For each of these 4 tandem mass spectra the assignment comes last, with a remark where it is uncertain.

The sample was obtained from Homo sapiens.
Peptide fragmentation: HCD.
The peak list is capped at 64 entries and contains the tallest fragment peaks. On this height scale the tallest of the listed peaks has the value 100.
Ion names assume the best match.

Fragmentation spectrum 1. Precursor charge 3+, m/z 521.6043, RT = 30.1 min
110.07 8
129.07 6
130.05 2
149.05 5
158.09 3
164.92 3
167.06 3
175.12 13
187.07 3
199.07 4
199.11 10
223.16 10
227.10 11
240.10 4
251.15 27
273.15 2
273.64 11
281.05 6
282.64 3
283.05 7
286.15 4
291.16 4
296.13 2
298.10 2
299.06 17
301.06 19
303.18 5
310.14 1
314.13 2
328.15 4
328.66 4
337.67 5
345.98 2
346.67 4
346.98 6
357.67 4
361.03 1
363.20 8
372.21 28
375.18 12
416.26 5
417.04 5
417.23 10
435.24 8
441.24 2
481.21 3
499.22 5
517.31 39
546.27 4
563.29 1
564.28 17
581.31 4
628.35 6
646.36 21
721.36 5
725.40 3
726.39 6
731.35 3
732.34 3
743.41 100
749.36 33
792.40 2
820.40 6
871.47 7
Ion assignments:
ion	m/z
y1 +R	175.12
y2 +Q	303.18
y3 +L	416.26
y4 +T	517.31
y5 +E	646.36
y6 +P	743.41
y6 2+	372.21
y8 +GA	871.47
b2 +HL	251.15
b4 +PS	435.24
b5 +E	564.28
b5 2+	282.64
b6 2+ +Q	346.67
b7 +G	749.36
b7 2+	375.18
b8 +A	820.40
y1-NH3	158.09
y2-NH3	286.15
y5-H2O	628.35
y6-H2O	725.40
y6-NH3	726.39
y6-H2O 2+	363.20
b4-H2O	417.23
b5-H2O	546.27
b5-H2O 2+	273.64
b6-H2O 2+	337.67
b7-H2O	731.35
b7-NH3	732.34
a2	223.16
a7	721.36
a8	792.40
GA internal	129.07
PE-CO internal	199.11
PE internal	227.10
PSE-H2O internal	296.13
PET-H2O internal	310.14
PSE internal	314.13
PET internal	328.15
PETL internal	441.24
PSEQG internal	499.22
immonium H	110.07
Shortlist:
* HLPSEQGAPETLQR (confidence 99%)
Elemental formula: C66H107N21O23 | From protein: NF-kappa-B essential modulator (IKBKG, Q9Y6K9) | Location: 40-53 | Organism: Homo sapiens | Measured neutral mass: 1561.791 Da | Order not fixed by the main ion series: H1-L2, P3-S4

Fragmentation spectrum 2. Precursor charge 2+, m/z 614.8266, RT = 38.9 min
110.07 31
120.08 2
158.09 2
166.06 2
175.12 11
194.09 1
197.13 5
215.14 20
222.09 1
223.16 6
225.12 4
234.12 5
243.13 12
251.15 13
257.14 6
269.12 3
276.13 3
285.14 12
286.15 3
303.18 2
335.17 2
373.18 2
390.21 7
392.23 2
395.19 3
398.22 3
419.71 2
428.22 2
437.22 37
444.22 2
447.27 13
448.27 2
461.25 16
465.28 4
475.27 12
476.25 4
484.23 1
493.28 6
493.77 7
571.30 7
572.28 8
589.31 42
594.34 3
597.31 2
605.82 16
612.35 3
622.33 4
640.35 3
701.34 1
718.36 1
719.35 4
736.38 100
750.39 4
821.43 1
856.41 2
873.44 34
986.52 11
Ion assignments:
ion	m/z
y1 +R	175.12
y2 +Q	303.18
y3 +S	390.21
y4 +A	461.25
y5 +Q	589.31
y6 +F	736.38
y7 +H	873.44
y7 2+	437.22
y8 +L	986.52
y8 2+	493.77
b2 +EL	243.13
b4 +LH	493.28
b5 +F	640.35
y1-NH3	158.09
y2-NH3	286.15
y3-NH3	373.18
y4-NH3	444.22
y5-H2O	571.30
y5-NH3	572.28
y6-H2O	718.36
y6-NH3	719.35
y7-NH3	856.41
y7-H2O 2+	428.22
b2-H2O	225.12
b4-H2O	475.27
b5-H2O	622.33
b6-H2O	750.39
b7-H2O	821.43
a2	215.14
a4	465.28
a5	612.35
precursor-H2O 2+	605.82
LH-CO internal	223.16
LH internal	251.15
HF-CO internal	257.14
FQ internal	276.13
HF internal	285.14
LHF internal	398.22
HFQA internal	484.23
immonium H	110.07
immonium F	120.08
Shortlist:
* ELLHFQASQR (confidence 99%)
Elemental formula: C54H85N17O16 | From protein: NF-kappa-B essential modulator (IKBKG, Q9Y6K9) | Location: 78-87 | Organism: Homo sapiens | Measured neutral mass: 1227.639 Da | Order not fixed by the main ion series: E1-L2

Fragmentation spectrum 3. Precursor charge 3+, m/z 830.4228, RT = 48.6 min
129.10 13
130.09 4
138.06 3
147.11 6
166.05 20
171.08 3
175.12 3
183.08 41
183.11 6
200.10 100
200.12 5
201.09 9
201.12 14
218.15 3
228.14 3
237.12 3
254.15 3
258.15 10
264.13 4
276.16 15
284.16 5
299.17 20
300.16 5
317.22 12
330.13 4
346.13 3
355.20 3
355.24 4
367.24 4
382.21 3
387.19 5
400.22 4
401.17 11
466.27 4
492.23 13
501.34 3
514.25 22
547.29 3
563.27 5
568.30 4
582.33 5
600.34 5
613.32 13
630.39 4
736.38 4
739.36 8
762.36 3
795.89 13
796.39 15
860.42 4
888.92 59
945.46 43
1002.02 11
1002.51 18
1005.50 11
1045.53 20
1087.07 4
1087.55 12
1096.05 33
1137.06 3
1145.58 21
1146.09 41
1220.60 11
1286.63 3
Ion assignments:
ion	m/z
y2 +KE	276.16
y11	1220.60
y13 2+ +QE	739.36
y14 2+ +L	795.89
y15 2+ +E	860.42
y16 2+ +G	888.92
y17 2+ +L	945.46
y18 2+ +L	1002.02
y19 2+ +S	1045.53
y20 2+ +T	1096.05
y21 2+ +V	1145.58
b2 +AQ	200.10
b3 +V	299.17
b4 +T	400.22
b6 +SL	600.34
y2-H2O	258.15
y20-H2O 2+	1087.07
y20-NH3 2+	1087.55
y21-NH3 2+	1137.06
b2-NH3	183.08
b4-H2O	382.21
b6-H2O	582.33
EA internal	201.09
y14 2+ M+1	796.39
y21 2+ M+1	1146.09
Shortlist:
* AQVTSLLGELQESQ(deam)SRLEAATKE (confidence 80%)
* AQVTSLLGELQ(deam)ESQSRLEAATKE (confidence 5%)
Same sequence; the site is what is uncertain.
From protein: NF-kappa-B essential modulator (IKBKG, Q9Y6K9) | Location: 144-166 | Organism: Homo sapiens | Measured neutral mass: 2488.247 Da

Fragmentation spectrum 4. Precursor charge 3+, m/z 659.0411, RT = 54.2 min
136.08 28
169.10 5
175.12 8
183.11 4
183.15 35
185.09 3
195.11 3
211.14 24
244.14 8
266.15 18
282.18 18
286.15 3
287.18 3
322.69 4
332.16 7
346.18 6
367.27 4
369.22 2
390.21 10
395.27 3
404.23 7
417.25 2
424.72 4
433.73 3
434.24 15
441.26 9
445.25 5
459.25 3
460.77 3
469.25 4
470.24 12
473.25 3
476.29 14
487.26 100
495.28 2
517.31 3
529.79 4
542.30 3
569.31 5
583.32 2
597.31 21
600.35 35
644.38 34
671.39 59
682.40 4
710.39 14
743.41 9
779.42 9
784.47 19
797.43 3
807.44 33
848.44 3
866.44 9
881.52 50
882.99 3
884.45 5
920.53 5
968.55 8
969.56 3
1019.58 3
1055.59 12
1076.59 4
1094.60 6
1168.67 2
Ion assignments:
ion	m/z
y1 +R	175.12
y3 +SQ	390.21
y4 +P	487.26
y4 2+	244.14
y5 +L	600.35
y6 +A	671.39
y7 +L	784.47
y8 +P	881.52
y8 2+	441.26
y9 +S	968.55
y10 +S	1055.59
y11 +L	1168.67
y17 2+	882.99
b2 +PL	211.14
b5 +PPA	476.29
b7 +PA	644.38
b8 +Y	807.44
b9 +L	920.53
b11 +SS	1094.60
y2-NH3	286.15
y4-H2O	469.25
y4-NH3	470.24
y5-NH3	583.32
a2	183.15
PA internal	169.10
SP internal	185.09
PP internal	195.11
PPA internal	266.15
PLA internal	282.18
PAY internal	332.16
SPLA internal	369.22
PLAL internal	395.27
PPAPA internal	434.24
PAYL internal	445.25
PPAPAY internal	597.31
immonium Y	136.08
Shortlist:
* PLPPAPAYLSSPLALPSQR (confidence 99%)
Elemental formula: C92H147N23O25 | From protein: NF-kappa-B essential modulator (IKBKG, Q9Y6K9) | Location: 367-385 | Organism: Homo sapiens | Measured neutral mass: 1974.101 Da | Order not fixed by the main ion series: P1-L2, P3-A5, P6-A7, S17-Q18